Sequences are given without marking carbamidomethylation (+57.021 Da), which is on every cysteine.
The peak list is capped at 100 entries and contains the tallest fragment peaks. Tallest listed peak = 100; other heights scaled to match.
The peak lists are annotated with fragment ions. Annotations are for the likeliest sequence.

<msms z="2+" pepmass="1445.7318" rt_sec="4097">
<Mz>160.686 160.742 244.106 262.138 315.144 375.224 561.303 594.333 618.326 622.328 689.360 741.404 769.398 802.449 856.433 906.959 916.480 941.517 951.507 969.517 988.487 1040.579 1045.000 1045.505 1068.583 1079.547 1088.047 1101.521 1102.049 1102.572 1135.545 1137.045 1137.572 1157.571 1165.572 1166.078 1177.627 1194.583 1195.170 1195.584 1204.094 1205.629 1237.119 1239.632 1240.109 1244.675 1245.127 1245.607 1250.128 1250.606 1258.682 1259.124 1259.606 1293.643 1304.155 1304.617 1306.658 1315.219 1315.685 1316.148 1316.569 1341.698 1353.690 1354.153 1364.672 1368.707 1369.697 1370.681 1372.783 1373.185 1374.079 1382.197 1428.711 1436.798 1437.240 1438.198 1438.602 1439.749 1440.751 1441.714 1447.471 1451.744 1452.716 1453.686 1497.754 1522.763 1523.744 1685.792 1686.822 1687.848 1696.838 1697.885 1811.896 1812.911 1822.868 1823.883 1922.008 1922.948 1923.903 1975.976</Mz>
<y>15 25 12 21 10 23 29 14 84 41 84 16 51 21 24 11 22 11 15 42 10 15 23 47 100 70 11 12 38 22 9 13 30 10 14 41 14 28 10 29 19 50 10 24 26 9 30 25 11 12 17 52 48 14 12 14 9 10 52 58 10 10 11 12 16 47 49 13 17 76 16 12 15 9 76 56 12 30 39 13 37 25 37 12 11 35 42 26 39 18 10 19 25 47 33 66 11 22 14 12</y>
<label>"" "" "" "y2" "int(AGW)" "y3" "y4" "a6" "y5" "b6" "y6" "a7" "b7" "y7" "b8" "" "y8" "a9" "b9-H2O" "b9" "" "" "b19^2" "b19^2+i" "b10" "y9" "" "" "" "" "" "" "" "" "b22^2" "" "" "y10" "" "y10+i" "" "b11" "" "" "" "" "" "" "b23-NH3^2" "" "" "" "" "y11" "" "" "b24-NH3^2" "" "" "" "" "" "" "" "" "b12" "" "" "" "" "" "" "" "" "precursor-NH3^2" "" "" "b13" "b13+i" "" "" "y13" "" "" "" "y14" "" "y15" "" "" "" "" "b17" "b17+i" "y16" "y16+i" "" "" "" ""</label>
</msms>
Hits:
1. GKVEAHFSLVHYAGTVDYNIAGWLDK [confident, 99%]
Error: +1.4 ppm
Share of listed intensity explained: 50%
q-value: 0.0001
Protein: Myosin-1 (Myh1, Q5SX40)
Residues: 574-599
Taxon: Mus musculus
Precursor neutral mass: 2889.449 Da

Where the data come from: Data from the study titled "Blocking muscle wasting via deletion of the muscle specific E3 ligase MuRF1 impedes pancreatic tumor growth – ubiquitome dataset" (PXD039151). organism=Mus musculus. Tibialis anterior muscles pooled per group (3-6 mice), proteins extracted and trypsin digested, diGly (K-ε-GG) peptides enriched with the PTMScan Ubiquitin Remnant Motif kit, LC-MS/MS on Orbitrap Fusion Lumos. The sample: material: tibialis anterior muscle (pooled); extract: diGly (K-ε-GG) ubiquitin remnant peptide enrichment. Proteins were proteolysed with trypsin. Fragmentation by HCD; spectra measured on Orbitrap Fusion Lumos.